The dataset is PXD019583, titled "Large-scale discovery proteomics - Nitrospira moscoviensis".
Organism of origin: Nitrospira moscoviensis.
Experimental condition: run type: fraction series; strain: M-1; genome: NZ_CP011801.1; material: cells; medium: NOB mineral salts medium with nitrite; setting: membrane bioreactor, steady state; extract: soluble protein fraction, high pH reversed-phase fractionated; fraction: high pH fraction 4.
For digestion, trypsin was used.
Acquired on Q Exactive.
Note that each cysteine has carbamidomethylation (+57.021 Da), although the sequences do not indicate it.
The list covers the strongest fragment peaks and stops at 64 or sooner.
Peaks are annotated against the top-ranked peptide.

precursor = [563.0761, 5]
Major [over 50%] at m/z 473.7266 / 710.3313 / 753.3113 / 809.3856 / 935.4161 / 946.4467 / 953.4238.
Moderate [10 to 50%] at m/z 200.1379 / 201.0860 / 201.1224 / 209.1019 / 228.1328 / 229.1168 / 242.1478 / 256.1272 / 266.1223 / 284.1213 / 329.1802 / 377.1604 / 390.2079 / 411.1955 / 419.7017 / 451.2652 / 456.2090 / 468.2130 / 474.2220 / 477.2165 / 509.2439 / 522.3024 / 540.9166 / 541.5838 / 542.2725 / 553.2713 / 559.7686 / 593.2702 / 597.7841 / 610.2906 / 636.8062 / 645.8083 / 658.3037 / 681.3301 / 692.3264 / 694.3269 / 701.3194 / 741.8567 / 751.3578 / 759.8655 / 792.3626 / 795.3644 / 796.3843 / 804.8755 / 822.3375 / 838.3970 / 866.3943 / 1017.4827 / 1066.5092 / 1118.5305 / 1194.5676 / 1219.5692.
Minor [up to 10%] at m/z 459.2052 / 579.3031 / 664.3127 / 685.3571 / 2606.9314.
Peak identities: {"y4": 390.2079, "y5 +Y": 553.2713, "y6 +Q": 681.3301, "y7 +Q": 809.3856, "y8 +H": 946.4467, "y8++": 473.7266, "y9 +A": 1017.4827, "y9++": 509.2439, "y10 +T": 1118.5305, "y10++": 559.7686, "y11 +T": 1219.5692, "y11++": 610.2906, "y12++ +A": 645.8083, "y13++ +E": 710.3313, "y14++ +V": 759.8655, "b3 +TLN": 329.1802, "b7": 753.3113, "b7++": 377.1604, "b8 +I": 866.3943, "b9 +S": 953.4238, "b9++": 477.2165, "b10 +L": 1066.5092, "b11 +Q": 1194.5676, "b11++": 597.7841, "y7-NH3": 792.3626, "y12-H2O++": 636.8062, "y13-H2O++": 701.3194, "y14-NH3++": 751.3578, "b9-H2O": 935.4161, "b9-H2O++": 468.2130, "a8": 838.3970, "int(LN-CO)": 200.1379, "int(EA)": 201.0860, "int(IS)": 201.1224, "int(AH)": 209.1019, "int(LN)": 228.1328, "int(DI)": 229.1168, "int(LQ)": 242.1478, "int(HQ)": 266.1223, "int(TTAH)": 411.1955}
Hits:
  TLNHGDDISLQVVEATTAHQQYGTGR (prob. 0.99)
Mods: none
Calculated monoisotopic mass: 2810.3583 Da
Precursor error: -5.1 ppm
Matched intensity: 79%
Bonds covered: 17 of 25
Protein match: Uncharacterized protein (NITMOv2_1768, A0A0K2GB67)
Location: 120-145
Species: Nitrospira moscoviensis
Order not shown by the fragments: T1-N3, H4-D7, G23-R26